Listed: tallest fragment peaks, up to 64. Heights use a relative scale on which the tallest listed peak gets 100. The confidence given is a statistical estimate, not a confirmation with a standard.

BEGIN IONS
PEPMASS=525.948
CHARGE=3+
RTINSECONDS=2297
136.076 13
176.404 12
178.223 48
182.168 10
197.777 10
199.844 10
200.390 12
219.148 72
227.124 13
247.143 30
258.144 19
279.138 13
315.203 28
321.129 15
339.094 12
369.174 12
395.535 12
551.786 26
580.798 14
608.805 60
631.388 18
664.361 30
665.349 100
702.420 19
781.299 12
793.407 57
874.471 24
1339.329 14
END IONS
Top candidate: FVLGGPMGDAGLTGRK (confidence 0.90)
Modified residues: none | Elemental formula: C69H114N20O20S | Share of listed intensity explained: 49% | Bond coverage: 6 of 15 | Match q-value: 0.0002 | From protein: S-adenosylmethionine synthase (metK, A0QWT3) | Position in protein: 247-262 | Precursor neutral mass: 1574.822 Da | Order not shown by the fragments: F1-V2, P6-M7, G8-D9, G11-K16
Matched peaks:
mz,ion
631.388,y6
702.420,y7
874.471,y9
551.786,y11++
608.805,y13++
665.349,y14++
247.143,b2
219.148,a2

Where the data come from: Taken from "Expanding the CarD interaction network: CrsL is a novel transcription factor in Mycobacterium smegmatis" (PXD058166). This sample is of Mycolicibacterium smegmatis origin. Recorded for this sample: material: cells; genotype: wild type (untagged); time: stationary phase (24 h); medium: Middlebrook 7H9 with 0.2% glycerol and 0.05% Tween 80; extract: anti-FLAG immunoprecipitation eluate. Digestion of the proteins employed trypsin. Tandem mass spectra were obtained on Orbitrap Fusion Lumos by means of HCD fragmentation.